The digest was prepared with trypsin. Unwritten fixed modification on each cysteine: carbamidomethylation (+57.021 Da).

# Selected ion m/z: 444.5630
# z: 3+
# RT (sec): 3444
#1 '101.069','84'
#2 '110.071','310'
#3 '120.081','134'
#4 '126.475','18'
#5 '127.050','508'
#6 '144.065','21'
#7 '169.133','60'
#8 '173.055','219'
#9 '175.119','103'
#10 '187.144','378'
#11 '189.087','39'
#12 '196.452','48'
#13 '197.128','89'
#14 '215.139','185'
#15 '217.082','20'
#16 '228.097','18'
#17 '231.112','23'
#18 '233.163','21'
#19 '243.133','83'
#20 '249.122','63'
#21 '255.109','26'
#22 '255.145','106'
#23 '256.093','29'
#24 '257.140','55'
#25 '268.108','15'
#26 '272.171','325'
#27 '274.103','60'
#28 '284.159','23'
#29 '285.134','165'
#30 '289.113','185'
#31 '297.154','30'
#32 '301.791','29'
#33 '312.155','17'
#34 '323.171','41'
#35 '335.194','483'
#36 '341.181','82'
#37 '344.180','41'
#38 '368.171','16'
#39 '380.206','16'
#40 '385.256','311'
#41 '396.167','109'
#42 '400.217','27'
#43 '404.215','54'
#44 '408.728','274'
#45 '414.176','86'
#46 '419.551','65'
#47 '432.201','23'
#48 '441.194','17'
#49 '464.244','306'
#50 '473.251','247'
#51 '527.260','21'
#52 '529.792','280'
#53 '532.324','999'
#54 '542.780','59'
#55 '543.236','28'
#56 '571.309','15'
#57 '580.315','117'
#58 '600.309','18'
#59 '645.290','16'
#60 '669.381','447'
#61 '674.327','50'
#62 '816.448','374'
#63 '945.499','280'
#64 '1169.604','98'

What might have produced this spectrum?
GDTLEFHFLPR
Estimated probability: 99%

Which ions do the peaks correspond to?
  532.324 y4
  335.194 y5(2+)
  669.381 y5
  187.144 int. TL-CO
  816.448 y6
  272.171 y2
  385.256 y3
  110.071 imm H
  464.244 y7-H2O(2+)
  945.499 y7
  529.792 y8(2+)
  408.728 y6(2+)
  473.251 y7(2+)
  173.055 b2
  215.139 int. TL
  285.134 int. FH
  120.081 imm F
  580.315 y9(2+)
  396.167 int. EFH-H2O
  255.145 y2-NH3
  175.119 y1
  197.128 int. TL-H2O
  414.176 int. EFH
  243.133 int. LE
  274.103 b3
  257.140 int. FH-CO
  344.180 int. TLE
  189.087 int. DT-CO
  256.093 b3-H2O
  400.217 y6-NH3(2+)
  432.201 int. FHF
  527.260 int. LEFH
  217.082 int. DT
  645.290 b6-H2O
  571.309 y9-H2O(2+)